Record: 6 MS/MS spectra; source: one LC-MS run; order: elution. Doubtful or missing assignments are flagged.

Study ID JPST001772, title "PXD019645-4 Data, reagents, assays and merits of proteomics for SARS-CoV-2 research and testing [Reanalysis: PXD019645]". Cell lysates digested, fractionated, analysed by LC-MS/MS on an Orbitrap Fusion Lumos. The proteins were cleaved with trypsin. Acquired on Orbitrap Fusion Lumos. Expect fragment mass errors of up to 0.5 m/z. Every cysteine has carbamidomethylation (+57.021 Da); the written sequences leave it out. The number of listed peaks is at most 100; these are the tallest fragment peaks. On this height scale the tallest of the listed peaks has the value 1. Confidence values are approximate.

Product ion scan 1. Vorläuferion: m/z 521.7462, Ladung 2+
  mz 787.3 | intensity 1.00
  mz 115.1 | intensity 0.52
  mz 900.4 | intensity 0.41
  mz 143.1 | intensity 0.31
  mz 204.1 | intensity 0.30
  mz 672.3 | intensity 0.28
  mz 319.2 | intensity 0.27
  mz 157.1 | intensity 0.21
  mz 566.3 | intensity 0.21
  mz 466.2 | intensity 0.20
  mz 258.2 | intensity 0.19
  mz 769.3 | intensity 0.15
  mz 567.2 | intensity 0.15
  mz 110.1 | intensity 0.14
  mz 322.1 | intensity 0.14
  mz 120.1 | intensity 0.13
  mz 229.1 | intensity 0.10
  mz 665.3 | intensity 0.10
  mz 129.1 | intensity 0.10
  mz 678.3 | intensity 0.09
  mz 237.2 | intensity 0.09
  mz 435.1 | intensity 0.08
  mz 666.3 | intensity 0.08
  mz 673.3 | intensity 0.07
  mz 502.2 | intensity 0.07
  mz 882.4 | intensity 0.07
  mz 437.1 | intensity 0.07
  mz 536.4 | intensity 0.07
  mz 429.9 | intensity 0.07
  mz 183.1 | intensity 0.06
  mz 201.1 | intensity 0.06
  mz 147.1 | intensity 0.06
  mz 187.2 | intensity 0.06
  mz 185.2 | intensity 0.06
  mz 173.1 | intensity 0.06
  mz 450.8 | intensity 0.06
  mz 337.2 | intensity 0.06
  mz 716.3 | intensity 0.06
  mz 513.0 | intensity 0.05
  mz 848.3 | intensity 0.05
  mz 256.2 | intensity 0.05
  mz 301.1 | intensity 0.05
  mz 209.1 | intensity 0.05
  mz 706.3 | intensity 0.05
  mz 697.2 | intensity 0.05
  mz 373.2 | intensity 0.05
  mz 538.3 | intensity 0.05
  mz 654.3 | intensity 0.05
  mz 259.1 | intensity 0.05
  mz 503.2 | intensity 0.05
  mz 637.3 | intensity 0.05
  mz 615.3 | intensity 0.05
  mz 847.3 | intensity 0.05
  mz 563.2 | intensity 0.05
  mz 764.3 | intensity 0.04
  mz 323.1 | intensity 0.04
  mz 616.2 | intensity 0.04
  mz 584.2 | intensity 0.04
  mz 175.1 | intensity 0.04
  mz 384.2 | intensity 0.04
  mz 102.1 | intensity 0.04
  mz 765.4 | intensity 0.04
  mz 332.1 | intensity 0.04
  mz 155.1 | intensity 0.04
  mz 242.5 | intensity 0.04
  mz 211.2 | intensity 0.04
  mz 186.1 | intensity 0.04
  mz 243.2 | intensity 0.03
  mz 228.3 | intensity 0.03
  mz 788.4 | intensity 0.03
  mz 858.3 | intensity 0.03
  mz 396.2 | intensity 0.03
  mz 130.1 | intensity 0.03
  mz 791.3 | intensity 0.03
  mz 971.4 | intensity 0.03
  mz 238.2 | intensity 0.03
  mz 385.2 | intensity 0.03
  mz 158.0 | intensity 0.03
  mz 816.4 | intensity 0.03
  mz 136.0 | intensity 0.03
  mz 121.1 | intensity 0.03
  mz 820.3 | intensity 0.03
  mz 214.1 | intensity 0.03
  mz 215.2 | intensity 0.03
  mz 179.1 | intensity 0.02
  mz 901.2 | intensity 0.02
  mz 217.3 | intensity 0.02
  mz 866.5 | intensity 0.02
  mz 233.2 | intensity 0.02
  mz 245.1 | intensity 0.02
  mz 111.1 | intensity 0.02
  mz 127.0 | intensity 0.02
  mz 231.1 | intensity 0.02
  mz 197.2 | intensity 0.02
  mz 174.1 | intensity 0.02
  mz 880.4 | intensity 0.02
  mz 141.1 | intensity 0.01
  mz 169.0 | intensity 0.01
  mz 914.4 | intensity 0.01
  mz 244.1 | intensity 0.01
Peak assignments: no ion series assigned
Candidates: unidentified

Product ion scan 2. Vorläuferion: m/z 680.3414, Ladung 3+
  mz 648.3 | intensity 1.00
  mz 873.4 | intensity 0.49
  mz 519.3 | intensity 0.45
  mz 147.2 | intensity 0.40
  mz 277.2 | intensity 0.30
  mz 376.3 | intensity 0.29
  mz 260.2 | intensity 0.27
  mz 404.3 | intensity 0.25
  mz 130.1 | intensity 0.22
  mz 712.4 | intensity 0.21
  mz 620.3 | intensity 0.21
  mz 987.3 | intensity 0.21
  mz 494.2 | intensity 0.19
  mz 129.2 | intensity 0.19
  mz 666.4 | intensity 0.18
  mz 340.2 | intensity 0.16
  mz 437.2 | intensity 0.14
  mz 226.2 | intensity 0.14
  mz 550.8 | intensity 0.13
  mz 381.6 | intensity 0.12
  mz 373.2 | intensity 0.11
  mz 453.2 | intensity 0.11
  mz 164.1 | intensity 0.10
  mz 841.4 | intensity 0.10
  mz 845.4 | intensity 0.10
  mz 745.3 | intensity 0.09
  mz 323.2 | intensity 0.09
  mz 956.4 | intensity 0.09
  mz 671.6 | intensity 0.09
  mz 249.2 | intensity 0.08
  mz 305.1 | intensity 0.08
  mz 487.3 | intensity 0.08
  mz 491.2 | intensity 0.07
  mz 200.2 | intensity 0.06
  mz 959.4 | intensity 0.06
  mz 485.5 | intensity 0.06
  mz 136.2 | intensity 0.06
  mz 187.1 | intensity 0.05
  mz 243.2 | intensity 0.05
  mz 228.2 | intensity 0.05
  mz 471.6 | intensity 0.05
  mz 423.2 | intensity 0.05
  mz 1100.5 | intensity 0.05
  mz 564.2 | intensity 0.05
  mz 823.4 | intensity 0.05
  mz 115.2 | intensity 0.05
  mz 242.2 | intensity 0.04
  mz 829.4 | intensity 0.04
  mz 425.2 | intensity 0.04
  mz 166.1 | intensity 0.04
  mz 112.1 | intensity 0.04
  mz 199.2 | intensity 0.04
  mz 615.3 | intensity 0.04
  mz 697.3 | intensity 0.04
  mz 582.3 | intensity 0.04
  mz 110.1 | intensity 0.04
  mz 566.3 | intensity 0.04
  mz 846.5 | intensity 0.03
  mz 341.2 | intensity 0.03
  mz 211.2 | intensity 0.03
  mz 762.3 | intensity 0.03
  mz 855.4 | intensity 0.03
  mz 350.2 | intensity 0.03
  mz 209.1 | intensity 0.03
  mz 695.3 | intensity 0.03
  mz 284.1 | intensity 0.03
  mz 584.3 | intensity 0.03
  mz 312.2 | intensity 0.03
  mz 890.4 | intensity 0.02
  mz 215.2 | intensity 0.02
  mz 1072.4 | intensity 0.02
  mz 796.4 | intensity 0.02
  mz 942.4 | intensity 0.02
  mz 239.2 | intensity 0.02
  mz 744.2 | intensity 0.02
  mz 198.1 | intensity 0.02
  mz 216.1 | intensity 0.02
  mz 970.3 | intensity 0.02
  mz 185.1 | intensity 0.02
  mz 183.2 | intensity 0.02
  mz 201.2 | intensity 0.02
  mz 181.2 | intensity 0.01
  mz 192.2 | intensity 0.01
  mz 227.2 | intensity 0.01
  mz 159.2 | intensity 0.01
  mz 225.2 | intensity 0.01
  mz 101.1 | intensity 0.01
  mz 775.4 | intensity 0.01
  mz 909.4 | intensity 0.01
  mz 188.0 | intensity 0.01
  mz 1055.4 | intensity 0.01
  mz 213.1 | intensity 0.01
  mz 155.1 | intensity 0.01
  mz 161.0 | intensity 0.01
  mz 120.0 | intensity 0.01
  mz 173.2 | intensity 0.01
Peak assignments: no ion series assigned
Candidates: no reliable match

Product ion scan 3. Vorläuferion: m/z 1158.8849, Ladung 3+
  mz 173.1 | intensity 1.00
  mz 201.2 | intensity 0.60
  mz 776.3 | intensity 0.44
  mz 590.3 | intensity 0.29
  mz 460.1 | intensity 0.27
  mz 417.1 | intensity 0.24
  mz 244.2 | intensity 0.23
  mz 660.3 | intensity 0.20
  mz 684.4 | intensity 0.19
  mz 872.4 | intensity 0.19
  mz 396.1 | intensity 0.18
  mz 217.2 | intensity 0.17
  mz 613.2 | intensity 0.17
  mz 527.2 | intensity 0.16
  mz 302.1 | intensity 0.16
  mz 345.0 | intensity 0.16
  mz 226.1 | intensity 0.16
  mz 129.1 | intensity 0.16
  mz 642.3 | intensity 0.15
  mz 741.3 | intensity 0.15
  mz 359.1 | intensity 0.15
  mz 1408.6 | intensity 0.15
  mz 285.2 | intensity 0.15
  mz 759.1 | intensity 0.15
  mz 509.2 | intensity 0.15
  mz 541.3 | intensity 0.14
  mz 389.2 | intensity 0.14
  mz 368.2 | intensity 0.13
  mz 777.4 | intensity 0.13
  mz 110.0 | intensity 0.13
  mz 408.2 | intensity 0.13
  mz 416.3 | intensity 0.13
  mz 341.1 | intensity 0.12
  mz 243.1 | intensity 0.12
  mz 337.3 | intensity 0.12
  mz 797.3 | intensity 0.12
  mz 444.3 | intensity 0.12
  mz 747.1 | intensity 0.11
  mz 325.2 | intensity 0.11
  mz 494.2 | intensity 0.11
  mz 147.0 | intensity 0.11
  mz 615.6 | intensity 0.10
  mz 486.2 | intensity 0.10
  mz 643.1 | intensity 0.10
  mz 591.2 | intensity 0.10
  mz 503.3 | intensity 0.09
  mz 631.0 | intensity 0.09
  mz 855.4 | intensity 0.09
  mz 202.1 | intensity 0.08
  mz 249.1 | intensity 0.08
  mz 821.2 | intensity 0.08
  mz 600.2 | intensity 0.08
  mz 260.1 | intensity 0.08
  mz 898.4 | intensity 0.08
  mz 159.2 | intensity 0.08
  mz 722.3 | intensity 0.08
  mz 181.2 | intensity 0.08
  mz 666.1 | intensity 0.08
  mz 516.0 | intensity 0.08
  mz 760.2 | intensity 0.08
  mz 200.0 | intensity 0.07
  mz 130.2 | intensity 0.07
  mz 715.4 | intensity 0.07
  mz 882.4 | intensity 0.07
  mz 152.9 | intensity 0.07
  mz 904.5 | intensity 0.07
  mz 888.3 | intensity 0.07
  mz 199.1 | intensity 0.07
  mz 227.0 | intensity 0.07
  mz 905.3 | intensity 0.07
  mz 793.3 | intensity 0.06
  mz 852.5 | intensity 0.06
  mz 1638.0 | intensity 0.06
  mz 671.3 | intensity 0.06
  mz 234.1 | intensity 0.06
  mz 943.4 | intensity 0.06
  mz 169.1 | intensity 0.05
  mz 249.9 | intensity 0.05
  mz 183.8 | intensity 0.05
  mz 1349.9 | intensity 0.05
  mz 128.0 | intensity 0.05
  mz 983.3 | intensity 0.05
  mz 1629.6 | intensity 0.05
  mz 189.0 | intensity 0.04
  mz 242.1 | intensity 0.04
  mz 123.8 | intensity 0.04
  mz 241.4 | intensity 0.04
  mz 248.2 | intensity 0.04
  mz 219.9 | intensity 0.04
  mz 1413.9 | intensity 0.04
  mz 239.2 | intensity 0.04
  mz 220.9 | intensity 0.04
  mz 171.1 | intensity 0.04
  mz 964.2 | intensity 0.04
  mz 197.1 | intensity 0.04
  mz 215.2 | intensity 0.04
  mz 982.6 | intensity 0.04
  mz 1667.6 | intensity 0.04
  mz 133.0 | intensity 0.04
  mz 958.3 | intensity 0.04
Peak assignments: y1 +K (147.0) | y2 +L (260.1) | y3 +E (389.2) | y4 +N (503.3) | y5 +S (590.3) | y6 +W (776.3) | y7 +K (904.5) | y10++ +LEN (631.0) | y24++ (1408.6) | y28++ (1638.0) | b2 +SL (201.2) | b3 +T (302.1) | b4 +D (417.1) | b6 +QD (660.3) | y1-H2O (129.1) | y2-H2O (242.1) | y2-NH3 (243.1) | y4-NH3 (486.2) | b5-H2O (527.2) | b6-H2O (642.3) | b8-H2O (855.4) | b9-NH3 (943.4) | a2 (173.1) | b7-H2O or b14++ (741.3) | Imm-H (110.0) | Imm-W (159.2) | y5 M+1 (591.2) | y6 M+1 (777.4)
Candidates:
  SLTDQDVNSLAAQHFESQQDLENKWSNELK | good

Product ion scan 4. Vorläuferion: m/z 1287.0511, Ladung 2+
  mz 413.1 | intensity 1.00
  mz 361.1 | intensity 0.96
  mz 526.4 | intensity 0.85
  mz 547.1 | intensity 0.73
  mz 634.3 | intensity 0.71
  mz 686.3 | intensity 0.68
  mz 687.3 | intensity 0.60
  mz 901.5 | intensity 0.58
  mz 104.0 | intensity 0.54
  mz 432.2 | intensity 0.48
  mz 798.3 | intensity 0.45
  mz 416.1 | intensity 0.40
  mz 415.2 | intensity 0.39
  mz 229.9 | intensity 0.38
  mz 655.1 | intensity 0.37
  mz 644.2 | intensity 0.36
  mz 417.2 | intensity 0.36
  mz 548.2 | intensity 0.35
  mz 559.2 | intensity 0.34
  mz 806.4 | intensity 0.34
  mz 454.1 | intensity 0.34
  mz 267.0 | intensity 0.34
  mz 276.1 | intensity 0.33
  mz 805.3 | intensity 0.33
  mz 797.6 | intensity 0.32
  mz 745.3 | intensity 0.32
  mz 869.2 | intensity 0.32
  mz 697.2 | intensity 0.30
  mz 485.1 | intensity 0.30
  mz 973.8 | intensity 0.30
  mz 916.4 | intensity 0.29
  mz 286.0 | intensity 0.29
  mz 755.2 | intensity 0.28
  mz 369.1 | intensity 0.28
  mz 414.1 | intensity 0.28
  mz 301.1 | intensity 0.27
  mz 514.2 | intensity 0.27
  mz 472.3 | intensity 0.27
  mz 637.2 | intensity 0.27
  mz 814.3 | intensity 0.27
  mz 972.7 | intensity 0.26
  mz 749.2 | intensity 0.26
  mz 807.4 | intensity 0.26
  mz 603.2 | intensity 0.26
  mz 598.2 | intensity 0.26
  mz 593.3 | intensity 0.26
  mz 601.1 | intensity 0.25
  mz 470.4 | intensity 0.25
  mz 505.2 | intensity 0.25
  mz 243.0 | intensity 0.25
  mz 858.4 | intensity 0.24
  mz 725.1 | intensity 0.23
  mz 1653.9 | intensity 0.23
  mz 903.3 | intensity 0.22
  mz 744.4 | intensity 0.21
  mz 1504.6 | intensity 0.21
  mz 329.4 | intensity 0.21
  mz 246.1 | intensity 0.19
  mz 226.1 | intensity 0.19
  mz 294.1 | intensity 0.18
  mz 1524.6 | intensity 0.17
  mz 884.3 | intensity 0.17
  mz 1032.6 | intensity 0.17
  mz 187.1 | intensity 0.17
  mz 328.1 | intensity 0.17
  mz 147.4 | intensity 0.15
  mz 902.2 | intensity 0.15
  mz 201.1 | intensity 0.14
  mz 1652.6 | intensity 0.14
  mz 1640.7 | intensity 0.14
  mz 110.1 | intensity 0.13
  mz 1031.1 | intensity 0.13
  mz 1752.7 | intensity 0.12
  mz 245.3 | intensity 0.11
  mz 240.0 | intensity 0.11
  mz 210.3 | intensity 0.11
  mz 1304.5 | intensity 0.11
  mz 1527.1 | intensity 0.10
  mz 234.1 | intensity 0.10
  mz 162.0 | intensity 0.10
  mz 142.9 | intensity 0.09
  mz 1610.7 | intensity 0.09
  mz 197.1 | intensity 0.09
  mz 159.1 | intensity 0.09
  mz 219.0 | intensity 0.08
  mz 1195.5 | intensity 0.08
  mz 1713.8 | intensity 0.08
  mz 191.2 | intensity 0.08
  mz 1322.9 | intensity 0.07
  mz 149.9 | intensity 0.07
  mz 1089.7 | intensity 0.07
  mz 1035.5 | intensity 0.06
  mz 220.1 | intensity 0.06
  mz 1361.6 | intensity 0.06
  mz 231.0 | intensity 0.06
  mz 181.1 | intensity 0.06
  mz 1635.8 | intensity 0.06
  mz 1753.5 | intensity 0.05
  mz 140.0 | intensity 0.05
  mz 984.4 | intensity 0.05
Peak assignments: y2 +EK (276.1) | y3 +H (413.1) | y4 +L (526.4) | y5 +C (686.3) | y6 +Q (814.3) | y7 +S (901.5) | y14 (1652.6) | b2 +MN (246.1) | b3 +D (361.1) | b4 +A (432.2) | b5 +D (547.1) | b6 +S (634.3) | y7-NH3 (884.3) | y14-NH3 (1635.8) | b4-NH3 (415.2) | b8-NH3 (805.3) | b9-H2O (903.3) | Imm-H (110.1) | b5 M+1 (548.2)
Candidates:
  MNDADSTSVEAMYSVASQCLHEK | firm

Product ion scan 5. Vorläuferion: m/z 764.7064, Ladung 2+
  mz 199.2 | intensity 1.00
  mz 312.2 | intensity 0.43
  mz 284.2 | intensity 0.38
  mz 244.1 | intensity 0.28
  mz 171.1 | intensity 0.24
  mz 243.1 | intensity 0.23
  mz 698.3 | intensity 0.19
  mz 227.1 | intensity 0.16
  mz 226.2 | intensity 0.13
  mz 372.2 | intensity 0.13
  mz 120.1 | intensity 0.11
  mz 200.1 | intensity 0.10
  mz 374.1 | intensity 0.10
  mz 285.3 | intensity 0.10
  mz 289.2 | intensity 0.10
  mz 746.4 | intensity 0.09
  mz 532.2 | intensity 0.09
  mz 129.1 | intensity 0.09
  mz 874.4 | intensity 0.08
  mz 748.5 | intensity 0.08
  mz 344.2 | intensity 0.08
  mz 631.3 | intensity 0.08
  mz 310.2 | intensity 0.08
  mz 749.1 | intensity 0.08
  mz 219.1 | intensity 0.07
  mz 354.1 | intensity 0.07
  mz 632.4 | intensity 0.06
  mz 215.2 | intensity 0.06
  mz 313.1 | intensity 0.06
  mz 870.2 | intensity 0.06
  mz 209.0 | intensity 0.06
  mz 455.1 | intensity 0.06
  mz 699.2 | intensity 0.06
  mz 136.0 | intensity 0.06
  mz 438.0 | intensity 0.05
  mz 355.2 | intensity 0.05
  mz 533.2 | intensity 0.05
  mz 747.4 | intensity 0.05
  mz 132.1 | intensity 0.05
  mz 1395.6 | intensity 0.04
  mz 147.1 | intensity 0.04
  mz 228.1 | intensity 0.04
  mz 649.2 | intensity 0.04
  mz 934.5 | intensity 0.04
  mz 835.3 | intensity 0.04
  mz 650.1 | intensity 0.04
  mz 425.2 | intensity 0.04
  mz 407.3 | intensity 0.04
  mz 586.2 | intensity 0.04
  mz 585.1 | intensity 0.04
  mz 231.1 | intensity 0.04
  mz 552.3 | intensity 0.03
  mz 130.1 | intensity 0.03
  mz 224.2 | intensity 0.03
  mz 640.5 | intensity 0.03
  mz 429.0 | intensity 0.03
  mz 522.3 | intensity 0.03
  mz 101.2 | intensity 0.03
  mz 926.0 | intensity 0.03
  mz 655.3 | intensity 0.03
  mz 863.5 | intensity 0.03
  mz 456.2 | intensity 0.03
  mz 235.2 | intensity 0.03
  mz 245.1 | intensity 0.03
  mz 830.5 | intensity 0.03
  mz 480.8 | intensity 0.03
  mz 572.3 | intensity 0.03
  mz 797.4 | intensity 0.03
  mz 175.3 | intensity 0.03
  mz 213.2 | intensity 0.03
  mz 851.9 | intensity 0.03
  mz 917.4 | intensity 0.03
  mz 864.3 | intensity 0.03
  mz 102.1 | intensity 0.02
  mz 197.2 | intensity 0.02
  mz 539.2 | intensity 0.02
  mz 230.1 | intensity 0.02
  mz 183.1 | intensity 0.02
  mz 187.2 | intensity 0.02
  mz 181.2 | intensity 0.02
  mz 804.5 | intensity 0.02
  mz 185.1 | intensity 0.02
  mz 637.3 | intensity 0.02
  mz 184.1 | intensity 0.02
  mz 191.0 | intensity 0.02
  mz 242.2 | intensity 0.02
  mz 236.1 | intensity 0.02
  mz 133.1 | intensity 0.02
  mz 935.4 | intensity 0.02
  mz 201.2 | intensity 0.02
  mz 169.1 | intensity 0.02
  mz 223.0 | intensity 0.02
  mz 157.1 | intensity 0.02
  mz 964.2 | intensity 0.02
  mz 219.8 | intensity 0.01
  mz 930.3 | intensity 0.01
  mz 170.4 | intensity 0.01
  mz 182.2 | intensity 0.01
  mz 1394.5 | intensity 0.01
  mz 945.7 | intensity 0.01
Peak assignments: no ion series assigned
Candidates: unassigned

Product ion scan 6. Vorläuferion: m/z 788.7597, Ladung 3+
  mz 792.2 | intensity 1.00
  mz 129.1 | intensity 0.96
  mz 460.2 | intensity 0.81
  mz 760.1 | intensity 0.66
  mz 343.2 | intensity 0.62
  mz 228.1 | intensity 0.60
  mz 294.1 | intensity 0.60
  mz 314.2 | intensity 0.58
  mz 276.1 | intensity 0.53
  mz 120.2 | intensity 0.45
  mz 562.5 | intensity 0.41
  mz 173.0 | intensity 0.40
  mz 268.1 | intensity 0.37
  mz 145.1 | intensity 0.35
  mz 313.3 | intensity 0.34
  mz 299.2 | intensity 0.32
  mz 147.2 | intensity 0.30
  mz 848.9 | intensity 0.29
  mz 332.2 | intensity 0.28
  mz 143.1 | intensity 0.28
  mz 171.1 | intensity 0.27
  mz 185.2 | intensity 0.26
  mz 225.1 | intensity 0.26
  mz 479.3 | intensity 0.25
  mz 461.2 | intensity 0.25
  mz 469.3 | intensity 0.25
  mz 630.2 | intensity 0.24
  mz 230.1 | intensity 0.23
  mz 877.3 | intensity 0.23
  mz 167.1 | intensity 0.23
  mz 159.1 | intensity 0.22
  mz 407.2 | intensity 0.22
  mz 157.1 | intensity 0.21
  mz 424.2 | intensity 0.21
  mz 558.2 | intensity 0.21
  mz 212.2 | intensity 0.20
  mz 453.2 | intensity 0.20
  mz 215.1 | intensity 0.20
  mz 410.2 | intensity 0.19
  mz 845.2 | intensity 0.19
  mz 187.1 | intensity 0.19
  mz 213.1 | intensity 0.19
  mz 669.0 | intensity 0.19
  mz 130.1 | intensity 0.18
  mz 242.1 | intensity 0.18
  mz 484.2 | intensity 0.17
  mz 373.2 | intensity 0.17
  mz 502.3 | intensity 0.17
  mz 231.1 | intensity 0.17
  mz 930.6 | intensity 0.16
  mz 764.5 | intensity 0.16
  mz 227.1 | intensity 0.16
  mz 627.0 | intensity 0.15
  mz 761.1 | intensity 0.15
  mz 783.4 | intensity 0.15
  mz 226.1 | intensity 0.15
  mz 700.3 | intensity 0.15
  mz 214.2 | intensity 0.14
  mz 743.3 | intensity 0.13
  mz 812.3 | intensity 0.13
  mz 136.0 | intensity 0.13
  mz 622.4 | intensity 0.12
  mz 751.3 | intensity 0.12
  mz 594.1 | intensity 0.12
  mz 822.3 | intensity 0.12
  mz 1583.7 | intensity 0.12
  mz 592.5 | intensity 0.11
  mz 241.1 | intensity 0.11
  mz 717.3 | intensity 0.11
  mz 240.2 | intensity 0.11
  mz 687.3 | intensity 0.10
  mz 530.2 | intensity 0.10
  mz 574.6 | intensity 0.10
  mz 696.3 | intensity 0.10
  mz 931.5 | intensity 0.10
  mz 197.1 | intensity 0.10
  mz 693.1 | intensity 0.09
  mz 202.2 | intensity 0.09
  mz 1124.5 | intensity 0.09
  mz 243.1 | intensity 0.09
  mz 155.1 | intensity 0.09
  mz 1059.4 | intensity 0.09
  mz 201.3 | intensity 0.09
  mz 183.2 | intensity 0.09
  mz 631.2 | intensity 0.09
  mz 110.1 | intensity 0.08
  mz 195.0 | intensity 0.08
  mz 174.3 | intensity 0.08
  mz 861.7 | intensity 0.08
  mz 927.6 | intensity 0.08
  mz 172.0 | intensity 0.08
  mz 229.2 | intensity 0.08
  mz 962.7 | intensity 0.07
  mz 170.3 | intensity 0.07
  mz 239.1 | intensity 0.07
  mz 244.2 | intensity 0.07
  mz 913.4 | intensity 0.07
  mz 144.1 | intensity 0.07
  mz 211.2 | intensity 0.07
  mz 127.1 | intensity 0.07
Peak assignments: y1 +K (147.2) | y2 +M(ox) (294.1) | y3 +L (407.2) | y5 +QS (622.4) | y6 +E (751.3) | y7 +A (822.3) | y10++ +PGF (562.5) | y12++ +FK (700.3) | y13++ +S (743.3) | y14++ +P (792.2) | y16++ +GL (877.3) | b2 +AT (173.0) | b4 +IG (343.2) | b11++ (484.2) | y1-H2O (129.1) | y2-H2O (276.1) | b2-H2O (155.1) | b3-H2O (268.1) | b5-H2O (424.2) | b9-H2O (764.5) | a2 (145.1) | Imm-F (120.2)
Candidates:
  ATIGVGLGLPSFKPGFAEQSLM(ox)K | firm